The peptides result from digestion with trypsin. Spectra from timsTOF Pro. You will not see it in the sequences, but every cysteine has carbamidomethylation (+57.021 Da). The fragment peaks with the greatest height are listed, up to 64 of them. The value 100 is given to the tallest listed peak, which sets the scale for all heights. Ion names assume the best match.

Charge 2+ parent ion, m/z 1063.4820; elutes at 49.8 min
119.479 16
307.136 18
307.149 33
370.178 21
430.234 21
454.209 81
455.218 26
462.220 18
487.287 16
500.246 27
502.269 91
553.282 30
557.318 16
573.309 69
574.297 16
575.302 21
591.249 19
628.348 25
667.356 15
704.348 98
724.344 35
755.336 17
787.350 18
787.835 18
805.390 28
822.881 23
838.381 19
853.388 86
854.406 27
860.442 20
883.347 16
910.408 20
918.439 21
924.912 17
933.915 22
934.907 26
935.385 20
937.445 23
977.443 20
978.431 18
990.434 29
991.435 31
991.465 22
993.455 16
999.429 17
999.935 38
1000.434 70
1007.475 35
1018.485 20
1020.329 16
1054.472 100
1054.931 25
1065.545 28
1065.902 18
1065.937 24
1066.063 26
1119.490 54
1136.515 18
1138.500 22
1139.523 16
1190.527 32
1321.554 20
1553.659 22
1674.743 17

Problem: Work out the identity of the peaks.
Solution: y(2) = 307.149 | y(3) = 454.209 | b(4) = 502.269 | y(4) = 553.282 | b(5) = 573.309 | b(6) = 704.348 | y(6) = 724.344 | b(14)(2+) = 787.350 | b(7) = 805.390 | y(7) = 853.388 | b(16)(2+) = 910.408 | b(8)-H2O = 918.439 | y(16)-H2O(2+) = 924.912 | y(16)(2+) = 933.915 | y(8) = 990.434 | y(8) iso1 = 991.435 | y(17)(2+) = 999.429 | y(17)(2+) iso1 = 999.935 | y(17)(2+) iso2 = 1000.434 | b(9) = 1007.475 | parent-H2O(2+) = 1054.472 | y(9) = 1119.490 | b(10) = 1136.515 | y(10) = 1190.527 | y(11) = 1321.554 | y(13) = 1553.659

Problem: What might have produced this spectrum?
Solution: KMLEAMTMAEHEGNVFCK 0.99